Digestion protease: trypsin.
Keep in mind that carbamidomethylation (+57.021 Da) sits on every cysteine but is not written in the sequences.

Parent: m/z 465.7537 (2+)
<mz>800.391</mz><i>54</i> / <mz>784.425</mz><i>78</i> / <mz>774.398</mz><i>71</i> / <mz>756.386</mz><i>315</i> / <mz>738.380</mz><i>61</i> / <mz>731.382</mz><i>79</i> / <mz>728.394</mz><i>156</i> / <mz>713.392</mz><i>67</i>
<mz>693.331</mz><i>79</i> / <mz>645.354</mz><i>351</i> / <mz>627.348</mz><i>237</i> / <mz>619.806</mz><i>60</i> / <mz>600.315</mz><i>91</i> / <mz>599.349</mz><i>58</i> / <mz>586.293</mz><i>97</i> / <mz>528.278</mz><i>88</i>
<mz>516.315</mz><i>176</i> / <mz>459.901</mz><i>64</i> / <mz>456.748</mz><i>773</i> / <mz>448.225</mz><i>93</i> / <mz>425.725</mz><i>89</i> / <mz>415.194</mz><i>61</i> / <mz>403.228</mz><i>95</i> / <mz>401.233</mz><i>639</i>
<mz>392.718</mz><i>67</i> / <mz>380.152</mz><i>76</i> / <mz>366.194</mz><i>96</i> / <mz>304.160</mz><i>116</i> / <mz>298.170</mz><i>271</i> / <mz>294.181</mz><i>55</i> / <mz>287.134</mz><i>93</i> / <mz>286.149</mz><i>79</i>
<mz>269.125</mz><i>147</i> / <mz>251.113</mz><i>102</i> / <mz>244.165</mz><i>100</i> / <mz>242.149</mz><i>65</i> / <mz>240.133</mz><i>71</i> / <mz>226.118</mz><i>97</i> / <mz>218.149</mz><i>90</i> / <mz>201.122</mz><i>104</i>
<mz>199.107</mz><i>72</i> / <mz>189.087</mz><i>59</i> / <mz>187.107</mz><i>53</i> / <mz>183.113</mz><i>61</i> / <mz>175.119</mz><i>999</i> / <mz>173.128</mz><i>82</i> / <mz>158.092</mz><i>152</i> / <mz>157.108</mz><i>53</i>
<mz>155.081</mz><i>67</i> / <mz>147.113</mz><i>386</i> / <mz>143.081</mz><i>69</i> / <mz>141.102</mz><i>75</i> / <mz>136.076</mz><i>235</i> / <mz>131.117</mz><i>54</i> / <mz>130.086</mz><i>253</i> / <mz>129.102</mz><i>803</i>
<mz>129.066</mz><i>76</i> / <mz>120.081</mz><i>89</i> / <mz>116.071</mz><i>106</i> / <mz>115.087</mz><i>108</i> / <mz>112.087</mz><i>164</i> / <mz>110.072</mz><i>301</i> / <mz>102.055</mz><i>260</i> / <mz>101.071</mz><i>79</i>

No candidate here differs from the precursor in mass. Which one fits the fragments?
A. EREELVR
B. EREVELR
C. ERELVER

Best fit: C
b and y ion matches: 7 for A, 7 for B and 11 for C.

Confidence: confident, 99%
Peak assignments: {"102.055": "a1", "112.087": "imm. R-NH3", "157.108": "y1-H2O", "158.092": "y1-NH3", "175.119": "y1", "269.125": "b2-NH3", "286.149": "b2", "287.134": "y2-NH3", "304.160": "y2", "392.718": "y6-NH3 2+", "401.233": "y6 2+", "403.228": "y3", "415.194": "b3", "456.748": "parent-H2O 2+", "516.315": "y4", "528.278": "b4", "599.349": "a5", "627.348": "b5", "645.354": "y5", "728.394": "a6", "738.380": "b6-H2O", "756.386": "b6", "784.425": "y6-NH3"}